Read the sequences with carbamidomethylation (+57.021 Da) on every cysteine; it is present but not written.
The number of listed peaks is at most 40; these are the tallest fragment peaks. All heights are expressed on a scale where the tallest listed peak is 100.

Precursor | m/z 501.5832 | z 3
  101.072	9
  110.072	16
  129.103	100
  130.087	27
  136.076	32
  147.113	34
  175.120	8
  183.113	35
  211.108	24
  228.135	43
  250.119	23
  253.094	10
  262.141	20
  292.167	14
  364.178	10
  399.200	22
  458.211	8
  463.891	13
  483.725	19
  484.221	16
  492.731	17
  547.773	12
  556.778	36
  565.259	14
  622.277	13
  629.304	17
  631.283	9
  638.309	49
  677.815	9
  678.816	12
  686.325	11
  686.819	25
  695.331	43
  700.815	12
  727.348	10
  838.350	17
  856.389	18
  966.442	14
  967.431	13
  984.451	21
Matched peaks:
* 101.072 = imm Q
* 110.072 = imm H
* 129.103 = y1-18
* 130.087 = y1-17
* 136.076 = imm Y
* 147.113 = y1
* 211.108 = b2-17
* 228.135 = b2
* 253.094 = internal DH
* 262.141 = y2
* 292.167 = internal YK
* 364.178 = y6(2+)
* 399.200 = y3
* 463.891 = y11(3+)
* 483.725 = y8-18(2+)
* 484.221 = y8-17(2+)
* 492.731 = y8(2+)
* 547.773 = y9-18(2+)
* 556.778 = y9(2+)
* 629.304 = y10-18(2+)
* 638.309 = y10(2+)
* 678.816 = b11(2+)
* 686.325 = y11-18(2+)
* 686.819 = y11-17(2+)
* 695.331 = y11(2+)
* 727.348 = y6
* 856.389 = y7
* 966.442 = y8-18
* 967.431 = y8-17
* 984.451 = y8
Suggested sequence: LNYKQEGRDHDK
Estimated probability: 99%
Molecular formula: C63H99N21O22; Theoretical neutral mass: 1501.7274 Da; Precursor mass error: +0.3 ppm; Intensity explained: 83%; Observed mass: 1501.728 Da; Residues the ladder does not order: G7-D9

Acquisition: The sample originates from Homo sapiens. Experimental condition: material: ejaculated spermatozoa. Tandem mass spectra were obtained by HCD.